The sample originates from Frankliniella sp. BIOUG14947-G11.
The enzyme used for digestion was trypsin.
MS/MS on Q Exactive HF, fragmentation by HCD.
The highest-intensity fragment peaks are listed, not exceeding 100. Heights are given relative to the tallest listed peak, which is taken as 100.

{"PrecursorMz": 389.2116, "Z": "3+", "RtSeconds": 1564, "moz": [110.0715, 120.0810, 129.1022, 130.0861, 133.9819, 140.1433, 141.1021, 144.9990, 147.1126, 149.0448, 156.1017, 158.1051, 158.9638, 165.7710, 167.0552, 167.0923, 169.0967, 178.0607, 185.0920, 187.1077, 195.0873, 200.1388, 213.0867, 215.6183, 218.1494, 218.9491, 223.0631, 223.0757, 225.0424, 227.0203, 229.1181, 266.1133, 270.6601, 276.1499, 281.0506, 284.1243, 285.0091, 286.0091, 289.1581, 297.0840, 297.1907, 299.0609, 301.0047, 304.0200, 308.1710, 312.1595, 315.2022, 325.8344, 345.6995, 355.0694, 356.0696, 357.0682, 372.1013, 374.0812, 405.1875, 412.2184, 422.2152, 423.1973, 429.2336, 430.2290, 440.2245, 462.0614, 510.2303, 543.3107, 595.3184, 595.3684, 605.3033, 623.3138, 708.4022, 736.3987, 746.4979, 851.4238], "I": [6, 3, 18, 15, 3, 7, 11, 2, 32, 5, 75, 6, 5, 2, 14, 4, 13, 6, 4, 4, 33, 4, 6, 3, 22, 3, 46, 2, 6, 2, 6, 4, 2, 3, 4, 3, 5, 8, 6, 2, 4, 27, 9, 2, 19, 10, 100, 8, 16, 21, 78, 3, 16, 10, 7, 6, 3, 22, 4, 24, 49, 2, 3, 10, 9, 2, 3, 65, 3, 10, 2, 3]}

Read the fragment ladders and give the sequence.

Precursor m/z 389.2116 at 3+ works out to 1164.613 Da neutral mass.

From a start of water plus a proton (19.018), the y ions read from the C-terminal end:
y1 147.1126: +128.0948 = K
y2 218.1494: +71.0368 = A
y3 315.2022: +97.0528 = P
y4 430.2290: +115.0268 = D
y5 543.3107: +113.0817 = L/I
From: last y ion; to: whole peptide (MH+); difference: 622.31 = a gap (residues unknown)

b ions in order from the N-terminus, measured from a proton (1.007):
b2 195.0873: +194.0800 = tentatively G + H, order unknown
b3 308.1710: +113.0837 = L/I
b4 423.1973: +115.0263 = D
b? 623.3138: +200.1165 = tentatively L/I + S, or T + V, order unknown
b? 736.3987: +113.0849 = L/I
b? 851.4238: +115.0251 = D
MH+ minus water minus the last b ion: 296.19 = a gap (residues unknown)

Combined: [194.0800]LD[200.1165]LDPAK. These steps give only the mass of each gap. I and L are not distinguished.

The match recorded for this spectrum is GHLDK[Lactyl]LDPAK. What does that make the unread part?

GH accounts for the 194.0800 gap (calc. 194.080).
K[Lactyl] accounts for the 200.1165 gap (calc. 200.116).
Peptide mass: 1164.614 Da (calculated).

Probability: 90%
Annotation: 147.1126 y1+ | 218.1494 y2+ | 315.2022 y3+ | 158.1051 y3++ | 430.2290 y4+ | 215.6183 y4++ | 543.3107 y5+ | 195.0873 b2+ | 308.1710 b3+ | 423.1973 b4+ | 623.3138 b5+ | 312.1595 b5++ | 736.3987 b6+ | 851.4238 b7+ | 129.1022 y1-H2O+ | 130.0861 y1-NH3+ | 200.1388 y2-H2O+ | 297.1907 y3-H2O+ | 412.2184 y4-H2O+ | 405.1875 b4-H2O+ | 605.3033 b5-H2O+ | 167.0923 a2+ | 595.3184 a5+ | 708.4022 a6+ | 141.1021 int PA-CO | 169.0967 int PA | 185.0920 int DP-CO | 213.0867 int DP | 229.1181 int LD | 284.1243 int DPA | 429.2336 int LDK[Lactyl] | 110.0715 imm. H